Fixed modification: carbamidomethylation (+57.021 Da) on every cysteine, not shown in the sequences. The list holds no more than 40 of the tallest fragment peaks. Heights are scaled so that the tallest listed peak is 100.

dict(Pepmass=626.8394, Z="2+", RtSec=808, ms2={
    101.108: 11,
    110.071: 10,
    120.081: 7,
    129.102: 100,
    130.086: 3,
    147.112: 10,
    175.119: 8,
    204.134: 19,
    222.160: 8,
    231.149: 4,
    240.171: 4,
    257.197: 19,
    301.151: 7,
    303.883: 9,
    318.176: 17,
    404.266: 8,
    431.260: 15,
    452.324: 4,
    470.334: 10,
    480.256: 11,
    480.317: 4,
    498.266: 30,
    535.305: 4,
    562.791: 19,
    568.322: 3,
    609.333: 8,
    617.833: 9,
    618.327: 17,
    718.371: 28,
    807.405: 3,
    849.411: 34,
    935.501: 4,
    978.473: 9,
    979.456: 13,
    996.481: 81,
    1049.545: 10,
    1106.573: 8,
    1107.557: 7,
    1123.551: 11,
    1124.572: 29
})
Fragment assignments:
  101.108 a1
  120.081 Imm-F
  129.102 y1-H2O
  130.086 y1-NH3
  147.112 y1
  204.134 y2
  240.171 b2-NH3
  257.197 b2
  301.151 y3-NH3
  318.176 y3
  404.266 b3
  431.260 y4
  535.305 b4
  562.791 y10 2+
  617.833 p-H2O 2+
  618.327 p-NH3 2+
  718.371 y7
  849.411 y8
  935.501 b8
  978.473 y9-H2O
  979.456 y9-NH3
  996.481 y9
  1049.545 b9
  1106.573 b10
  1107.557 y10-NH3
  1124.572 y10
Rank 1: KKFMGTELNGK
Match confidence: secure
Modifications: none
Bond coverage: 8 of 10
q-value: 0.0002
Protein: D-3-phosphoglycerate dehydrogenase (PHGDH, O43175)
Protein's organism: Homo sapiens
Order not fixed by the main ion series: G5-E7

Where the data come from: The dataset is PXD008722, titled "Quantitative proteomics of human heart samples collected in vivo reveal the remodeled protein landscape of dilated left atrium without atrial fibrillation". This sample is of Homo sapiens origin. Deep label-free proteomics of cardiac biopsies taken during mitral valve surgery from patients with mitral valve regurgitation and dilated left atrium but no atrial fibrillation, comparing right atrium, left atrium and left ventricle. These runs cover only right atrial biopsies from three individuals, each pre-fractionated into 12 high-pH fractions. The sample: material: right atrium biopsy; clinical group: mitral valve regurgitation; fraction: 1. Peptides were generated by digestion with trypsin. Fragment spectra were generated by HCD and measured on Q Exactive.